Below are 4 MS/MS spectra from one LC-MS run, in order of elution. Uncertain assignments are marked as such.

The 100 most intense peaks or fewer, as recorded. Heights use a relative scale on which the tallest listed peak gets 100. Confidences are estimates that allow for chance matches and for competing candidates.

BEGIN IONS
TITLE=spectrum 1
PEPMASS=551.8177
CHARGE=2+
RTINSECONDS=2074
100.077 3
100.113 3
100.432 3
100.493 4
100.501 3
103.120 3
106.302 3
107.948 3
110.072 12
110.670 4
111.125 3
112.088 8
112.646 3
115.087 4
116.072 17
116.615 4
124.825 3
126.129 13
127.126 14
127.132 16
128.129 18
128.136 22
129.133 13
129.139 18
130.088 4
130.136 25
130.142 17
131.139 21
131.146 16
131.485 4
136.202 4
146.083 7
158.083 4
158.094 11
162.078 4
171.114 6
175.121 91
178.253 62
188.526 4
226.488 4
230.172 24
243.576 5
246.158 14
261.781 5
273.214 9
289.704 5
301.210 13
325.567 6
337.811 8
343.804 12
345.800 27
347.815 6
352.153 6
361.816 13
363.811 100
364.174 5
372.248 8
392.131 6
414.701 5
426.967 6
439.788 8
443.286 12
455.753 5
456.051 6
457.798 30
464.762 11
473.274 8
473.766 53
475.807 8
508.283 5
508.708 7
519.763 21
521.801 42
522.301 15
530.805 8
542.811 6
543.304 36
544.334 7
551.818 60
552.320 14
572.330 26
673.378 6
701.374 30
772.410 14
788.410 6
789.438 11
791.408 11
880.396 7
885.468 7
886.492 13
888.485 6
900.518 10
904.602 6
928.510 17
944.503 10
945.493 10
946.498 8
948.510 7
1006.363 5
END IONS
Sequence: (+229.16)-AAAEEARR (0.80)
Measured neutral mass: 1101.621 Da
Peak annotations: y1 at 175.121, b1 at 301.210, b2 at 372.248, b3 at 443.286, b4 at 572.330, b5 at 701.374, b6 at 772.410, b7 at 928.510, b7++ at 464.762, y1-NH3 at 158.094, b7-H2O++ at 455.753, a1 at 273.214, a4 at 544.334, a5 at 673.378, a7 at 900.518, prec-H2O++ at 542.811, prec-NH3++ at 543.304, prec++ at 551.818, Imm-R-NH3 at 112.088, whole tag at 230.172, reporter at 126.129, reporter at 127.126, reporter at 127.132, reporter at 128.129, reporter at 128.136, reporter at 129.133, reporter at 129.139, reporter at 130.136, reporter at 130.142, reporter at 131.139, reporter at 131.146, prec++ iso1 at 552.320

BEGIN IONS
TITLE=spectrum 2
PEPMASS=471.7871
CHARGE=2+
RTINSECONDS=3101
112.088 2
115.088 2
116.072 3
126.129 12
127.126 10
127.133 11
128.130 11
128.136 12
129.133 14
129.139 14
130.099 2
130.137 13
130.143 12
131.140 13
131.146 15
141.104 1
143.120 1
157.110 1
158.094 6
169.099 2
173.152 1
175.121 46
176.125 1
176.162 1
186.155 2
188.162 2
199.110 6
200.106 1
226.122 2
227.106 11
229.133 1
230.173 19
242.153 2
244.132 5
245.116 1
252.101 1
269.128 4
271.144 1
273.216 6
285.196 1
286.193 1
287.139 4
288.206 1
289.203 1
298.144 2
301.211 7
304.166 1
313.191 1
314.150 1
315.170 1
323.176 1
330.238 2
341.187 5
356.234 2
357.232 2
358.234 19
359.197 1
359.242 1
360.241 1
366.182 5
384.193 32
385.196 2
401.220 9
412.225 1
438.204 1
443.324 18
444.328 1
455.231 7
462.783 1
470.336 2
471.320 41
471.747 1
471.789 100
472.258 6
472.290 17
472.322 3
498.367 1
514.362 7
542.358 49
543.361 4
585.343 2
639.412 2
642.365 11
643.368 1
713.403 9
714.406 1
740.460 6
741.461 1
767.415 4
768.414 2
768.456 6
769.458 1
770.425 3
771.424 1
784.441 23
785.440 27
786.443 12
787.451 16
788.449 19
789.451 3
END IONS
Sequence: (+229.16)-AGIAPER (0.50)
Measured neutral mass: 941.560 Da
Peak annotations: y1 at 175.121, y2 at 304.166, y3 at 401.220, y5 at 585.343, y6 at 642.365, b1 at 301.211, b2 at 358.234, b4 at 542.358, b5 at 639.412, b6 at 768.456, y1-H2O at 157.110, y1-NH3 at 158.094, y2-NH3 at 287.139, y3-NH3 at 384.193, y4-NH3 at 455.231, a1 at 273.216, a2 at 330.238, a3 at 443.324, a4 at 514.362, a6 at 740.460, prec-H2O++ at 462.783, prec++ at 471.789, AP-CO internal at 141.104, AP internal at 169.099, PE-CO internal at 199.110, PE internal at 227.106, GIA internal at 242.153, APE internal at 298.144, Imm-R-NH3 at 112.088, whole tag at 230.173, reporter at 126.129, reporter at 127.126, reporter at 127.133, reporter at 128.130, reporter at 128.136, reporter at 129.133, reporter at 129.139, reporter at 130.137, reporter at 130.143, reporter at 131.140, reporter at 131.146, y1 iso1 at 176.125, y3-NH3 iso1 at 385.196, a3 iso1 at 444.328, prec++ iso1 at 472.290, b4 iso1 at 543.361, y6 iso1 at 643.368, a6 iso1 at 741.461, b6 iso1 at 769.458

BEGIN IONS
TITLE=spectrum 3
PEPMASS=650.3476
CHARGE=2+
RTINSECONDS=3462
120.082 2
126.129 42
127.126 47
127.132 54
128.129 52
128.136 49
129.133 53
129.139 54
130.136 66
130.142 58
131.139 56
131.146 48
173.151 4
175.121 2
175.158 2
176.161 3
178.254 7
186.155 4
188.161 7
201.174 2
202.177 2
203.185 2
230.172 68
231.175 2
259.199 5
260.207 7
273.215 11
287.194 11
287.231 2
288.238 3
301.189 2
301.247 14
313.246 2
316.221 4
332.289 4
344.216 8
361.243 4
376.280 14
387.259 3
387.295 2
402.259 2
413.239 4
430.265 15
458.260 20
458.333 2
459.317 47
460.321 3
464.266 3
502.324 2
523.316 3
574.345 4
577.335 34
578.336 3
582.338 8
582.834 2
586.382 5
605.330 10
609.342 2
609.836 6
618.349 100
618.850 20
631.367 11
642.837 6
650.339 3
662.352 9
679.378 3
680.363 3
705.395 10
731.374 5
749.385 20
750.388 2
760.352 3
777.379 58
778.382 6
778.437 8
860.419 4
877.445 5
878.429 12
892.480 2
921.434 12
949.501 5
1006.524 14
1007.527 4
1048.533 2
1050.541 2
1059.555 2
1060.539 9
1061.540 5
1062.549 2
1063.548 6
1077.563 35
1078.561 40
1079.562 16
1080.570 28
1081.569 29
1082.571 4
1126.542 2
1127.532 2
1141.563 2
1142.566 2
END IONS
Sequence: (+229.16)-GGNFGDM(+15.99)K(+229.16) (0.90)
PTMs: a TMT 6/10/11-plex tag on the N-terminus, oxidation on M7 and a TMT 6/10/11-plex tag on K8
Calculated mass: 1298.6695 Da
Mass error: +8.6 ppm
Measured neutral mass: 1298.681 Da
Stretches of unproven order: none
Peak annotations: y1 at 376.280, y2 at 523.316, b1 at 287.194, b2 at 344.216, b3 at 458.260, b4 at 605.330, b5 at 662.352, b6 at 777.379, y2-CH4SO at 459.317, y3-CH4SO at 574.345, y4-CH4SO at 631.367, y5-CH4SO at 778.437, y6-CH4SO at 892.480, y7-CH4SO at 949.501, b6-NH3 at 760.352, b7-CH4SO at 860.419, a1 at 259.199, a2 at 316.221, a3 at 430.265, a4 at 577.335, a6 at 749.385, prec-CH4SO++ at 618.349, Imm-F at 120.082, whole tag at 230.172, reporter at 126.129, reporter at 127.126, reporter at 127.132, reporter at 128.129, reporter at 128.136, reporter at 129.133, reporter at 129.139, reporter at 130.136, reporter at 130.142, reporter at 131.139, reporter at 131.146, whole tag iso1 at 231.175, y2-CH4SO iso1 at 460.321, a4 iso1 at 578.336, prec-CH4SO++ iso1 at 618.850, a6 iso1 at 750.388, b6 iso1 at 778.382

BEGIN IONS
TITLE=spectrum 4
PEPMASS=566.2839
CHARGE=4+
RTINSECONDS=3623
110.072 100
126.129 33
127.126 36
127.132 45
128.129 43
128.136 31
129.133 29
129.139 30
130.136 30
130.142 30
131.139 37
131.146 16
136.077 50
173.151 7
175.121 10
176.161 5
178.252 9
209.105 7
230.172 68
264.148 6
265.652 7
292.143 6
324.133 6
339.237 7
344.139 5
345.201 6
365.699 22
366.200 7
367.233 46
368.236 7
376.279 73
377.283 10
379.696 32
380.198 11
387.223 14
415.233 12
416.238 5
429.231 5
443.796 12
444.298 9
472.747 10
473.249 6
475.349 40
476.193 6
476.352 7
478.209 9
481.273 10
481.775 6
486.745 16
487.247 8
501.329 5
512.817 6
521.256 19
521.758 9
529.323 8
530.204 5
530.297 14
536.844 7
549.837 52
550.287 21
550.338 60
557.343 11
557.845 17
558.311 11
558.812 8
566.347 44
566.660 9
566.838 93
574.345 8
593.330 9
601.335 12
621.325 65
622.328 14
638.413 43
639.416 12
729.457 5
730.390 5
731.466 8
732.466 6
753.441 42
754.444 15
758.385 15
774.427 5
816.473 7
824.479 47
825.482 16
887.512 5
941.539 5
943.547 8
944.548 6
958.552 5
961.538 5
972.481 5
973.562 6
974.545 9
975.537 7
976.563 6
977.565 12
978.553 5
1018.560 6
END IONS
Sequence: no reliable match
Measured neutral mass: 2261.106 Da

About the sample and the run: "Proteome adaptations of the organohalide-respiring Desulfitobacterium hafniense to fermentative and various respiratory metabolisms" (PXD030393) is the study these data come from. The sample comes from Desulfitobacterium hafniense DCB-2. Sample conditions: strain: DCB-2; material: cells; extract: OFF-Gel peptide fraction; fraction: 07. The digestion used trypsin. These are HCD spectra acquired on Orbitrap Fusion Lumos.